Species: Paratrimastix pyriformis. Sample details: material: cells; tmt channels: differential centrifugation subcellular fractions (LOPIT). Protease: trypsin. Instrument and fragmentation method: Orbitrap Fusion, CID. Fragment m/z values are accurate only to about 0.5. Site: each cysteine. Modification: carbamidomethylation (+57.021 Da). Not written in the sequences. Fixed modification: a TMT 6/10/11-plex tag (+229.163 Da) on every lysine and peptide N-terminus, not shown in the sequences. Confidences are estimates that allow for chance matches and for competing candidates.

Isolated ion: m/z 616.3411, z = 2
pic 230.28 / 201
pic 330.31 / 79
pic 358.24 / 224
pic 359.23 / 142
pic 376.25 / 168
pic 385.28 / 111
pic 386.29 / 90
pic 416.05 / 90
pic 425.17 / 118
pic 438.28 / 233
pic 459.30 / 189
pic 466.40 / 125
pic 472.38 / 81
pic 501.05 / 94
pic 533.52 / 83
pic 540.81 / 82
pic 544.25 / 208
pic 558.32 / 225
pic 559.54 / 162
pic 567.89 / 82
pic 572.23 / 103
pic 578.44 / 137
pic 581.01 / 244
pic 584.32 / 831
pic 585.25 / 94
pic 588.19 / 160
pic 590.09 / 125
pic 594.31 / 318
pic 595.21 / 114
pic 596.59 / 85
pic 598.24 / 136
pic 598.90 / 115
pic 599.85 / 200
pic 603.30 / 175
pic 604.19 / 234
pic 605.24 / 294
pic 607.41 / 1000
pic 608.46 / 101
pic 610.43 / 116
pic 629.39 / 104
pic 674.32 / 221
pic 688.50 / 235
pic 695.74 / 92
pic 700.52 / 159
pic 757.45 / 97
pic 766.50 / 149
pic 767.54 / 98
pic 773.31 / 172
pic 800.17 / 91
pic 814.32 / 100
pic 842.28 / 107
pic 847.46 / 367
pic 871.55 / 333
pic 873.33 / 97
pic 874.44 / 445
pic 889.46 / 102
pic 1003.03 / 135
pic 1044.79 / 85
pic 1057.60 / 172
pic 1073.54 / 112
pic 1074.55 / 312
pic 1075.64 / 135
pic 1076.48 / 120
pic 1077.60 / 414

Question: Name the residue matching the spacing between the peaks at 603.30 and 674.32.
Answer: The interval measures 71.02 and matches alanine (A), residue mass 71.04.

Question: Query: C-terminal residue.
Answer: Arginine, R.

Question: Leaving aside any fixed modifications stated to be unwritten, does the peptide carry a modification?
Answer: No.

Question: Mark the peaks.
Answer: y6 (603.30), y7 +A (674.32), y8 +V (773.31), y9 +T (874.44), b1 +Q (358.24), b2 +T (459.30), b3 +V (558.32), b4 +A (629.39), b5 +A (700.52), b6 +G (757.45), b8 +GG (871.55), b9 +W (1057.60), a1 (330.31), prec-H2O++ (607.41)

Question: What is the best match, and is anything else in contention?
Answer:
  QTVAAGGGWR: confident

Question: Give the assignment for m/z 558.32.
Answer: The peak at m/z 558.32 is the ion b3, which here means the first 3 residues (QTV), charge 1+.

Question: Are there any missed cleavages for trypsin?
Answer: No, none.